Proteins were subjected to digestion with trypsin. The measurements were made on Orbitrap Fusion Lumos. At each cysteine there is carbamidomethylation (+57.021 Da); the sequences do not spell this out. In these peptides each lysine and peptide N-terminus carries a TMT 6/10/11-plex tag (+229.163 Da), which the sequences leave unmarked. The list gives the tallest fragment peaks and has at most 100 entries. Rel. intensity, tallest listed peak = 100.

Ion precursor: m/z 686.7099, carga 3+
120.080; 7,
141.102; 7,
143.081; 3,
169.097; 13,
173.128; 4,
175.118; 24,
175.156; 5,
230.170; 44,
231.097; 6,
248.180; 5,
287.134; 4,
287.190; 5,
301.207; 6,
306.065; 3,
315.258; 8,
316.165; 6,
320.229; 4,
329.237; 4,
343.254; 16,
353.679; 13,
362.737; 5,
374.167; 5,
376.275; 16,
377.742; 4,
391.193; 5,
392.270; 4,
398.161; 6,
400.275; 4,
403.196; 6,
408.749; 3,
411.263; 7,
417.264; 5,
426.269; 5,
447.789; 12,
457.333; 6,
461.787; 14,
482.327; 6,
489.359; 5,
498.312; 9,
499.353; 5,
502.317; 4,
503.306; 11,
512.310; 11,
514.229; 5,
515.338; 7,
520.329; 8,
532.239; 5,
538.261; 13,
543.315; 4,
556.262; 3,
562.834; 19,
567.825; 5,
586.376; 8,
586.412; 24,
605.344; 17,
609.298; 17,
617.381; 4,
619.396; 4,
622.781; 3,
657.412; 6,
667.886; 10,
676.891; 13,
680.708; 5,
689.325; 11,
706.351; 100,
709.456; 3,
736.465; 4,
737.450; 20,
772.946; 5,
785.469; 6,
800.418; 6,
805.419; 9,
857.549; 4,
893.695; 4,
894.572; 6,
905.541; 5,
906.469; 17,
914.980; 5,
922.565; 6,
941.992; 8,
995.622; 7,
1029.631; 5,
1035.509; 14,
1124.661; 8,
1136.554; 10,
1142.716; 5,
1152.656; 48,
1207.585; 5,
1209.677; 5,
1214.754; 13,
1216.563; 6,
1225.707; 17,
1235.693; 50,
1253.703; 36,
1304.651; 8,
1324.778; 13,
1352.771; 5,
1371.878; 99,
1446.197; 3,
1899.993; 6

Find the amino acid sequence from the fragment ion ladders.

At charge 3+, a precursor m/z of 686.7099 gives a neutral mass of 2057.108 Da.

y series, read from the C-terminus, starting from water plus a proton (19.018):
y1 175.118: +156.100 = R
y3 391.193: +216.075 = a gap, perhaps D + T, or E + S
y4 538.261: +147.068 = F
y5 609.298: +71.037 = A
y6 706.351: +97.053 = P
y7 805.419: +99.068 = V
y8 906.469: +101.050 = T
y9 1035.509: +129.040 = E
y10 1136.554: +101.045 = T
y11 1207.585: +71.031 = A
y12 1304.651: +97.066 = P
From the last y ion to the whole peptide (MH+): 753.46 = a gap that this step does not resolve

b ladder as read from the N-terminus, with a proton (1.007) as the base:
b1 343.254: +342.247 = L/I with the terminal +229.16
b2 499.353: +156.099 = R
b? 922.565: +423.212 = a gap that this step does not resolve
b? 1152.656: +230.091 = a gap, perhaps E + T, or M + V
b? 1253.703: +101.047 = T
b? 1352.771: +99.068 = V

Given the precursor mass, the b ion at 499.353 and the y ion at 1304.651 break bonds that are 255.12 apart: a gap that this step does not resolve

From these steps alone: LR{255.12}PATETVPAF{216.075}R. Any L could be I.

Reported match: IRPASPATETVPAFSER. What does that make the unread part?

PAS weighs 255.122, for the gap of 255.12.
SE weighs 216.075, for the gap of 216.075.
Calculated mass 2057.111 Da; observed 2057.108 Da.

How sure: very high
Fragment ions: 175.118 = y1 | 391.193 = y3 | 538.261 = y4 | 609.298 = y5 | 706.351 = y6 | 353.679 = y6++ | 805.419 = y7 | 906.469 = y8 | 1035.509 = y9 | 1136.554 = y10 | 1207.585 = y11 | 1304.651 = y12 | 343.254 = b1 | 499.353 = b2 | 377.742 = b5++ | 426.269 = b6++ | 922.565 = b7 | 461.787 = b7++ | 512.310 = b8++ | 1152.656 = b9 | 1253.703 = b10 | 1352.771 = b11 | 676.891 = b11++ | 287.134 = y2-NH3 | 374.167 = y3-NH3 | 689.325 = y6-NH3 | 482.327 = b2-NH3 | 736.465 = b5-H2O | 737.450 = b5-NH3 | 417.264 = b6-H2O++ | 905.541 = b7-NH3 | 503.306 = b8-H2O++ | 567.825 = b9-H2O++ | 1235.693 = b10-H2O | 667.886 = b11-H2O++ | 315.258 = a1 | 894.572 = a7 | 1124.661 = a9 | 1225.707 = a10 | 1324.778 = a11 | 680.708 = precursor-H2O+++ | 141.102 = internal PA-CO | 169.097 = internal PA | 231.097 = internal TE | 316.165 = internal PAF | 403.196 = internal PAFS | 532.239 = internal PAFSE | 120.080 = Imm-F | 230.170 = whole tag